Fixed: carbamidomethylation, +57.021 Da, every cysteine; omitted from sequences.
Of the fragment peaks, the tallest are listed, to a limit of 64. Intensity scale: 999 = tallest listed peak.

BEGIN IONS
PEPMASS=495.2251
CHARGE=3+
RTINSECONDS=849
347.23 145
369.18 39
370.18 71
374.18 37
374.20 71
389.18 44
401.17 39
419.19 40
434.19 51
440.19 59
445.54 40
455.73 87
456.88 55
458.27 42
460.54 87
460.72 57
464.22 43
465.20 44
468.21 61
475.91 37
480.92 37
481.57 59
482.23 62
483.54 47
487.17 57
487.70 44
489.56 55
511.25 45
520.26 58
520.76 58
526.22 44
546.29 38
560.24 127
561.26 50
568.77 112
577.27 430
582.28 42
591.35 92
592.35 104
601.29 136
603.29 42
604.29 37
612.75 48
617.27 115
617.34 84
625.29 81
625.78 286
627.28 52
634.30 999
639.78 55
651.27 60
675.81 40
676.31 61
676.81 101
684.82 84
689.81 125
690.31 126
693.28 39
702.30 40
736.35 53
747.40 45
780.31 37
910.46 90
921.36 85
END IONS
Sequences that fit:
- DTNNEYREDSLK	0.99
Modifications: none; Monoisotopic mass: 1482.6587 Da; Precursor error: -3.5 ppm; Share of listed intensity explained: 51%; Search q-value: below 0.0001; Residues whose order the peaks leave open: R7-D9, L11-K12
Matched peaks:
- y3, 347.23
- y6++, 374.20
- int. RED, 401.17
- y7++, 455.73
- y11+++, 456.88
- parent-NH3+++, 489.56
- y8-H2O++, 511.25
- y8++, 520.26
- y8++ iso1, 520.76
- y9-NH3++, 568.77
- y9++, 577.27
- b10++, 612.75
- y10-H2O++, 625.29
- y10-NH3++, 625.78
- y10++, 634.30
- y11-H2O++, 675.81
- y11-NH3++, 676.31
- y11++, 684.82
- y6, 747.40
- y7, 910.46

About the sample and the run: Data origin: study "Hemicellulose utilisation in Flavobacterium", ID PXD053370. The sample comes from Flavobacterium sp. F52. Recorded for this sample: strain: DSM2064 (UW101); material: whole cells; medium: minimal A medium with glucose. Peptides were produced with trypsin as the protease. Spectrometer: Orbitrap Fusion.